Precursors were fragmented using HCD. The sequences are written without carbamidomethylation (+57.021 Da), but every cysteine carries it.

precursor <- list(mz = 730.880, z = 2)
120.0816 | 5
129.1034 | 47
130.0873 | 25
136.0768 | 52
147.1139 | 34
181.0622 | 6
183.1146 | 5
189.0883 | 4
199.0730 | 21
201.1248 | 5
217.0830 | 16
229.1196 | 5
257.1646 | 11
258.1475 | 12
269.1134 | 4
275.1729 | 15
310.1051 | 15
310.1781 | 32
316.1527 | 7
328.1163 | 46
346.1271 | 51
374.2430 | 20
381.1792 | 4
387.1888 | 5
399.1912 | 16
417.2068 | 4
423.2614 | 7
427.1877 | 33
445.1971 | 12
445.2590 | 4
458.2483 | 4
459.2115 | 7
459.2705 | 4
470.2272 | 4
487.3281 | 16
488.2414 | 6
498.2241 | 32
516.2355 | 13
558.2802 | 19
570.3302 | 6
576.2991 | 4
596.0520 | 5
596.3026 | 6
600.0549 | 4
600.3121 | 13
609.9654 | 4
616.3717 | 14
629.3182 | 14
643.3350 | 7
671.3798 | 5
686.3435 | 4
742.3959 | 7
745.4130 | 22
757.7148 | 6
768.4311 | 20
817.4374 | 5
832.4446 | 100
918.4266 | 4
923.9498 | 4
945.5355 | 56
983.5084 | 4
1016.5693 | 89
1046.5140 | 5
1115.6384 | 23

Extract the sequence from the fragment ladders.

The neutral mass calculated from the precursor m/z 730.880 and charge 2+ is 1459.745 Da.

With water plus a proton (19.018) as the starting point, the y ladder from the C-terminus reads:
y1 147.1139: +128.0961 = K
y2 275.1729: +128.0590 = Q
y3 374.2430: +99.0701 = V
y4 487.3281: +113.0851 = L/I
y5 616.3717: +129.0436 = E
y6 745.4130: +129.0413 = E
y7 832.4446: +87.0316 = S
y8 945.5355: +113.0909 = L/I
y9 1016.5693: +71.0338 = A
y10 1115.6384: +99.0691 = V
The gap from the last y ion to the whole peptide (MH+) is 345.11, which corresponds to residues not identified by this step

In the b series, reading runs from the N-terminus and begins at a proton (1.007):
b2 217.0830: +216.0757 = a mass that would fit D + T, or E + S
b3 346.1271: +129.0441 = E
b4 445.1971: +99.0700 = V
b5 516.2355: +71.0384 = A
b6 629.3182: +113.0827 = L/I

Partial sequence: [216.0757 Da]EVALSEELVQK. L is written for L/I.

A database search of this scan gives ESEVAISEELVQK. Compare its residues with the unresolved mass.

ES weighs 216.075, for the gap of 216.0757.
The peptide's calculated mass is 1459.741 Da.

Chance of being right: 90%
Assignments: 129.1034 = y1-H2O | 130.0873 = y1-NH3 | 147.1139 = y1 | 183.1146 = internal IS-H2O | 189.0883 = a2 | 199.0730 = b2-H2O | 201.1248 = internal IS | 217.0830 = b2 | 229.1196 = internal EV | 257.1646 = y2-H2O | 258.1475 = y2-NH3 | 275.1729 = y2 | 316.1527 = internal SEV | 328.1163 = b3-H2O | 346.1271 = b3 | 374.2430 = y3 | 387.1888 = internal SEVA | 427.1877 = b4-H2O | 445.1971 = b4 | 459.2115 = internal ISEE | 487.3281 = y4 | 488.2414 = a5 | 498.2241 = b5-H2O | 516.2355 = b5 | 616.3717 = y5 | 629.3182 = b6 | 745.4130 = y6 | 832.4446 = y7 | 945.5355 = y8 | 1016.5693 = y9 | 1115.6384 = y10